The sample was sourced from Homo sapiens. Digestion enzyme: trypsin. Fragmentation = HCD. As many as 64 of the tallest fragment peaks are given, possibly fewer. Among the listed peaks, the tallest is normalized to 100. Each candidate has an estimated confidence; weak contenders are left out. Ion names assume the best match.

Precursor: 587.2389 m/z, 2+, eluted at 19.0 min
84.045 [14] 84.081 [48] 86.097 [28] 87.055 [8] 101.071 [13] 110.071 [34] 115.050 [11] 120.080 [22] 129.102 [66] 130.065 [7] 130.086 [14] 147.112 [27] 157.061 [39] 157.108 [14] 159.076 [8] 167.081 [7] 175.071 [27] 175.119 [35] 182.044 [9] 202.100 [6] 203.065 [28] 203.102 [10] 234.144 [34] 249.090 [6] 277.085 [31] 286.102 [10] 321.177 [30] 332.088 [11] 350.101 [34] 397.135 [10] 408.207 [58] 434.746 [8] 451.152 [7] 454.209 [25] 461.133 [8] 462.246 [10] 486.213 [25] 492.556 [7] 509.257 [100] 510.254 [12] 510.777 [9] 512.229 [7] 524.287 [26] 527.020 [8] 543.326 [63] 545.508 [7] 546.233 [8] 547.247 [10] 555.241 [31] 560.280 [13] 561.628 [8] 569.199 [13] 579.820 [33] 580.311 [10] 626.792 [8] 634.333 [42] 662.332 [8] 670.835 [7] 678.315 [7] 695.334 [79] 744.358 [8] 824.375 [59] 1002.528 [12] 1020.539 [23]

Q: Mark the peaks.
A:
  509.26 y5+
  695.33 y6+
  129.10 y1-H2O+
  824.38 y7+
  408.21 y4+
  84.08 Imm-K-NH3
  350.10 b3+
  234.14 y2+
  555.24 parent-CH4SO++
  321.18 y3+
  203.07 b2+
  175.07 a2+
  147.11 y1+
  486.21 y8++
  454.21 y8-CH4SO++
  130.09 y1-NH3+
  84.05 Imm-E-H2O
  332.09 b3-H2O+
  286.10 b3-CH4SO+
  461.13 b4-H2O+
  678.32 y6-NH3+

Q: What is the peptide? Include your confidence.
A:
1. SDM[+15.9949]EWTSSSK | 99%